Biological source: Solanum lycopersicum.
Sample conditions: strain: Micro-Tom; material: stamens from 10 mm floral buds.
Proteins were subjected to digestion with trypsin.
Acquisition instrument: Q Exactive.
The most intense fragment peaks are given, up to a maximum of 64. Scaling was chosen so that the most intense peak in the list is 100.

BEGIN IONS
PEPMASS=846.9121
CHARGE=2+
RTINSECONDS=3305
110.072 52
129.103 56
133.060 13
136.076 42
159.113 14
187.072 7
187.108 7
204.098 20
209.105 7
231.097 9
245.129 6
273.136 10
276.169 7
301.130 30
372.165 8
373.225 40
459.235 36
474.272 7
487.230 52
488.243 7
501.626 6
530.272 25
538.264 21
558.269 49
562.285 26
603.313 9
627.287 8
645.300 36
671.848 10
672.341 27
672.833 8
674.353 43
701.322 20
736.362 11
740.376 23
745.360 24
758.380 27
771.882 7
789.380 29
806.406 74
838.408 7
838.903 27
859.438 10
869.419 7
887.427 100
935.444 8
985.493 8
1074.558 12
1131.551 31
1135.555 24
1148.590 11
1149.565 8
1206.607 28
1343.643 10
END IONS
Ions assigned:
ion	m/z
b8	887.427
y7	806.406
imm. H	110.072
b4	487.230
b5	558.269
int. PFKTEA	674.353
imm. Y	136.076
int. PFK	373.225
b6	645.300
a4	459.235
b10	1131.551
int. YH	301.130
y7-NH3	789.380
y11	1206.607
y12++	672.341
b7	758.380
y5	562.285
a5	530.272
y10	1135.555
b13++	745.360
b7-H2O	740.376
y2	204.098
a2	159.113
y1	133.060
b13-H2O++	736.362
int. YH-CO	273.136
b12-H2O++	671.848
y12	1343.643
int. TE	231.097
int. PFKTE	603.313
y8	935.444
int. YHA	372.165
b6-H2O	627.287
precursor-NH3++	838.408
b8-H2O	869.419
b14-H2O++	771.882
int. PFKT	474.272
y2-NH3	187.072
b2	187.108
int. FK	276.169
int. HA	209.105
int. PF	245.129
First choice: SVYHASLEPFKTEAN
Confidence: 99%
Mods: none
Mass error: -3.5 ppm
Matched intensity: 84%
Protein match: 2-oxoglutarate-dependent dioxygenase 2 (16DOX, Q40131)
Residues: 328-342
Protein's organism: Solanum lycopersicum
Precursor neutral mass: 1691.810 Da